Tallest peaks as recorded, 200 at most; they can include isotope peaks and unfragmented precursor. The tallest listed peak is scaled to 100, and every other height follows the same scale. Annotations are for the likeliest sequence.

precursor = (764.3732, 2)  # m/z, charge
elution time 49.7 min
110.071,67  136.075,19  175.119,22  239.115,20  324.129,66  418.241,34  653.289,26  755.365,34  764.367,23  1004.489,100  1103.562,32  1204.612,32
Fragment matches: 175.119: y1, 418.241: y4, 1004.489: y10, 1103.562: y11, 1204.612: y12, 324.129: b3, 653.289: b6, 755.365: precursor-18^2, 764.367: precursor^2, 239.115: HT internal, 110.071: immonium H
ID: DAHTVEVTAADGSVR, probability 90%
Precursor mass error: -0.4 ppm
Matched intensity: 96%
Bonds covered: 6 of 14
Species: Chlamydomonas reinhardtii

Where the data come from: Derived from Chlamydomonas reinhardtii. Sample details: material: soluble secretome of mating gametes; extract: SDS-PAGE gel slice, tryptic digest. The protease here was trypsin. The mass spectrometer used for acquisition was Orbitrap Fusion.